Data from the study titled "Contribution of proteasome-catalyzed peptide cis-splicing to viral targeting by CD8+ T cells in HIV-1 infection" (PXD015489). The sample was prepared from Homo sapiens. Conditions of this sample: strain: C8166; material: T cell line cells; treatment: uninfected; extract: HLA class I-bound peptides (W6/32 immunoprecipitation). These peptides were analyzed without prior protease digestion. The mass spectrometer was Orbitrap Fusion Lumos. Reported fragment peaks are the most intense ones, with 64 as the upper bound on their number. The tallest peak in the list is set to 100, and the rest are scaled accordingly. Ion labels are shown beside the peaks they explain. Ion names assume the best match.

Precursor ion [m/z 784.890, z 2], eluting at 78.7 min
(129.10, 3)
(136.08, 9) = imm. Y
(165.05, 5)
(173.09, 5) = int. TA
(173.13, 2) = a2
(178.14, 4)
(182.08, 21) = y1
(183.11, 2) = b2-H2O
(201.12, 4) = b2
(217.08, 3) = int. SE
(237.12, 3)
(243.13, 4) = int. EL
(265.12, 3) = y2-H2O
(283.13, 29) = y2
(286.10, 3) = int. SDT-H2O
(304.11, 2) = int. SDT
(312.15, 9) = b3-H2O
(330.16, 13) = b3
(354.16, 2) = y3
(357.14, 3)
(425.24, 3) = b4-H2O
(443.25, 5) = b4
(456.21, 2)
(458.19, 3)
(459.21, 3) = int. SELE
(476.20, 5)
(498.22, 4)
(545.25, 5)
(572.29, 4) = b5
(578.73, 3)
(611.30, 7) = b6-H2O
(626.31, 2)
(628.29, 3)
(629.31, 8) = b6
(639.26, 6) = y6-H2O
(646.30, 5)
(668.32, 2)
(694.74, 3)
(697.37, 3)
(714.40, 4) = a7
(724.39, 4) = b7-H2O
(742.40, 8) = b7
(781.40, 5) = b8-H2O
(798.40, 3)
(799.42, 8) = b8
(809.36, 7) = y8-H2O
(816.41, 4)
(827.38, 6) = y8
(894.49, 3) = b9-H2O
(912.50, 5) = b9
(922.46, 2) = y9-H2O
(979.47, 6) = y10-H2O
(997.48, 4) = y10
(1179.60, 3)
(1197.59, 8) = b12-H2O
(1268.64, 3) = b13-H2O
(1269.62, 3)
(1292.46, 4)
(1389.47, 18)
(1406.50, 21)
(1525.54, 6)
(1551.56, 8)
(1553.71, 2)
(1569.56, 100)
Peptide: LSELEGLGLSDTATY
Estimated confidence: 0.99
Could also be: none in contention
Modifications: none; Elemental formula: C68H109N15O27; Intensity explained: 49%; Cleavages seen: 11 of 14; Species: Homo sapiens; Neutral mass: 1567.765 Da; Order taken from the database: L1-S2, S10-T12